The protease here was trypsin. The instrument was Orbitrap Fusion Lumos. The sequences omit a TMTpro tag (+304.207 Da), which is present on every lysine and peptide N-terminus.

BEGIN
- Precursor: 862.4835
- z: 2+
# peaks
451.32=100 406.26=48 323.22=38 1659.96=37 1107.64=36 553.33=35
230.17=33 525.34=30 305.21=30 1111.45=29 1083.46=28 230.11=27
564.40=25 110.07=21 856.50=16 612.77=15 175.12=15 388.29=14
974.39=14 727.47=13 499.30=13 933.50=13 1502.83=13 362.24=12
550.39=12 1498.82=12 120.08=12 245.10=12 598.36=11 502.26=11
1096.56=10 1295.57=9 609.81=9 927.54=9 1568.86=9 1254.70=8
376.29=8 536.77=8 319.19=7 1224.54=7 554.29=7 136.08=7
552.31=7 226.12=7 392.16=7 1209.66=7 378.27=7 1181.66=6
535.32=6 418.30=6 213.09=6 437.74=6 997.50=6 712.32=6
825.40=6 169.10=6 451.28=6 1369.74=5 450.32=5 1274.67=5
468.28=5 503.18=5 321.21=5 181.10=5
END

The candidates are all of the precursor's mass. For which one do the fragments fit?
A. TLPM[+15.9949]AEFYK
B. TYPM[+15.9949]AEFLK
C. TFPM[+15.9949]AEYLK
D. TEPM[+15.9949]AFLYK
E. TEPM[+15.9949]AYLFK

C. b and y ion matches: 2 for A, 3 for B, 8 for C, 4 for D and 2 for E.

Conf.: high
Peak labels: 120.08 imm F; 136.08 imm Y; 305.21 intact tag; 378.27 a1+; 392.16 FPM[+15.9949] internal; 406.26 b1+; 451.32 y1+; 525.34 a2+; 535.32 b2-H2O+; 553.33 b2+; 564.40 y2+; 727.47 y3+; 856.50 y4+; 927.54 y5+; 933.50 b6-CH4SO+; 997.50 b6+; 1096.56 b7-CH4SO+; 1107.64 y7-CH4SO+; 1254.70 y8-CH4SO+